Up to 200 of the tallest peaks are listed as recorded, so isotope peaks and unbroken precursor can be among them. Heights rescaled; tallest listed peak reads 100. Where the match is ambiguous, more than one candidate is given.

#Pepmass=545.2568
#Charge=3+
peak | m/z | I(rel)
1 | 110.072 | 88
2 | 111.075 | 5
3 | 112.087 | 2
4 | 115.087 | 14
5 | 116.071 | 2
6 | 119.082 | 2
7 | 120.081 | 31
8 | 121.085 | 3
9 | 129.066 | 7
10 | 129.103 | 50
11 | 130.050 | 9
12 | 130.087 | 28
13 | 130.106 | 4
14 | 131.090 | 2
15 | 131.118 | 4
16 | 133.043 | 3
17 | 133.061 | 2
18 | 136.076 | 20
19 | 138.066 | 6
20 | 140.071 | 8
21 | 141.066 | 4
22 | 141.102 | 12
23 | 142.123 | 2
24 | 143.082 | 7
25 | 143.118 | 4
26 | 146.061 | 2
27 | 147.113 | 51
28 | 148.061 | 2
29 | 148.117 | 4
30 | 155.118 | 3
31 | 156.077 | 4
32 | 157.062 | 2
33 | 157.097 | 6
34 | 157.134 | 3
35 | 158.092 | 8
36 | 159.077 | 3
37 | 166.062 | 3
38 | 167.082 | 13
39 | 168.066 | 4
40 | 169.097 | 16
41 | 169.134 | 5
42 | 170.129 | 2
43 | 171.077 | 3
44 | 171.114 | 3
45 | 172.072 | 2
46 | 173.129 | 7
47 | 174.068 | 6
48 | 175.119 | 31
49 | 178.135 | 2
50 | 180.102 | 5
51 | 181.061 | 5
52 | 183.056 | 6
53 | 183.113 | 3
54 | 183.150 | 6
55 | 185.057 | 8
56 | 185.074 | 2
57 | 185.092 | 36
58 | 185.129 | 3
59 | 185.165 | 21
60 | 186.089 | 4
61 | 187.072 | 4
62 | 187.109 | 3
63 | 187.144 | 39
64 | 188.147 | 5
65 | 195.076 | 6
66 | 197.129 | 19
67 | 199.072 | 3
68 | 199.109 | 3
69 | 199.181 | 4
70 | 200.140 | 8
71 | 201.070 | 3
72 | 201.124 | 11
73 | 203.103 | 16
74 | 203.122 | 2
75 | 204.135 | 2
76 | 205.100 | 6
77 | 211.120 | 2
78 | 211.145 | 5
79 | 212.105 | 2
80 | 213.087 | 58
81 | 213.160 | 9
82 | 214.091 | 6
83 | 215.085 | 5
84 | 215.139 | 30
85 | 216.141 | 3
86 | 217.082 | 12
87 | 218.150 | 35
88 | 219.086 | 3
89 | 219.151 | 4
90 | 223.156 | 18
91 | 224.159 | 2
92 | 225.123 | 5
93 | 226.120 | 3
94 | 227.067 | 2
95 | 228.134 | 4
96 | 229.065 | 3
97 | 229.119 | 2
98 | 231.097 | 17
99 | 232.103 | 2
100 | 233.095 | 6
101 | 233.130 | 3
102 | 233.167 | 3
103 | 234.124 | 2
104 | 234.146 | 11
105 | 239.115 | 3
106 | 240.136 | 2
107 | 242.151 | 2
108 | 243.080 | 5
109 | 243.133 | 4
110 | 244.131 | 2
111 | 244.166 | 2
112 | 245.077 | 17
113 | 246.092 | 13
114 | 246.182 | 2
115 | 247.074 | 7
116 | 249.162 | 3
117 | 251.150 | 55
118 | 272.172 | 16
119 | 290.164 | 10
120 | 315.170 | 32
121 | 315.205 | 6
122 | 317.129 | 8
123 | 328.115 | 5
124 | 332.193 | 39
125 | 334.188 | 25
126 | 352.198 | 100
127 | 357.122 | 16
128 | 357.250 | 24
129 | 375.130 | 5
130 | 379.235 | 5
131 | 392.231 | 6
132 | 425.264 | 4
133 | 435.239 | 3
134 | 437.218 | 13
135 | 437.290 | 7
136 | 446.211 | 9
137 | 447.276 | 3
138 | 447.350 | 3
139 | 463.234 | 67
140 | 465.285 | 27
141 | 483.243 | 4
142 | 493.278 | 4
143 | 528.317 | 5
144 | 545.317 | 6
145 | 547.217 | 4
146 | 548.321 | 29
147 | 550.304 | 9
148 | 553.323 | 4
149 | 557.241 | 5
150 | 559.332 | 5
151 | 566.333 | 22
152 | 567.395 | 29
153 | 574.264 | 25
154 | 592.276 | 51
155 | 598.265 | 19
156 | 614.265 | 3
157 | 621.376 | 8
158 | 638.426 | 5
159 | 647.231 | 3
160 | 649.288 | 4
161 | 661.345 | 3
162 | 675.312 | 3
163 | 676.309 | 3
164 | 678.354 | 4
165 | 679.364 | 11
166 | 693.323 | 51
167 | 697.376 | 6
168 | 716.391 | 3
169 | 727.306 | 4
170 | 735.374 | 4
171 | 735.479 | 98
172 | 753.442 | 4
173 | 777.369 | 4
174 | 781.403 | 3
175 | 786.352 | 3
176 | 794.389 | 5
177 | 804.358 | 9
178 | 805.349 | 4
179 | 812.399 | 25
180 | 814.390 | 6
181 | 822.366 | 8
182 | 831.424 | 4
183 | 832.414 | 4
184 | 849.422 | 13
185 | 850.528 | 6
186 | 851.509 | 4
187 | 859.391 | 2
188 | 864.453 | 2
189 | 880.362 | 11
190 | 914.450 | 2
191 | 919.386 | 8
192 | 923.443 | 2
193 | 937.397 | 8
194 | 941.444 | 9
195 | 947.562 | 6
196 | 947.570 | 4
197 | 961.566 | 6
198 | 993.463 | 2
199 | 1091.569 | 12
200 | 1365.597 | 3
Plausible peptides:
* TLHLTMDETEMNAK	secure, 99%
Modified residues: none
Precursor mass error: -0.1 ppm
Intensity explained: 57%
Bond coverage: 12 of 13
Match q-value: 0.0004
Measured neutral mass: 1632.749 Da
Stretches of unproven order: T1-L2
Explained peaks:
147.113  y1
218.150  y2
332.193  y3
463.234  y4
592.276  y5
693.323  y6
822.366  y7
937.397  y8
215.139  b2
352.198  b3
465.285  b4
566.333  b5
697.376  b6
812.399  b7
941.444  b8
129.103  y1-H2O
130.087  y1-NH3
200.140  y2-H2O
201.124  y2-NH3
315.170  y3-NH3
446.211  y4-NH3
574.264  y5-H2O
675.312  y6-H2O
804.358  y7-H2O
919.386  y8-H2O
197.129  b2-H2O
334.188  b3-H2O
447.276  b4-H2O
548.321  b5-H2O
679.364  b6-H2O
794.389  b7-H2O
187.144  a2
437.290  a4
158.092  int NA-CO
186.089  int NA
203.103  int ET-CO
205.100  int TM-CO
213.087  int ET-H2O
215.085  int TM-H2O
217.082  int DE-CO
223.156  int LH-CO
227.067  int DE-H2O
231.097  int ET
233.095  int TM
245.077  int DE
246.092  int MN
247.074  int MD
251.150  int LH
317.129  int MNA
110.072  imm. H
111.075  imm. H isotope
130.106  y1-H2O isotope
131.090  y1-NH3 isotope
148.117  y1 isotope
188.147  a2 isotope
214.091  int ET-H2O isotope
216.141  b2 isotope
219.151  y2 isotope
224.159  int LH-CO isotope
232.103  int ET isotope

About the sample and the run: Species listed for the study: Spodoptera frugiperda and Trichoplusia ni. Recorded for this sample: strain: Sf21; material: cells; extract: tryptic peptides, high pH reversed-phase prefractionated; method: MaxQuant Andromeda peak list, HCD FTMS. The peptides come from proteins digested with trypsin. Where isotope peaks gave a fragment's charge, it was converted to its singly charged m/z.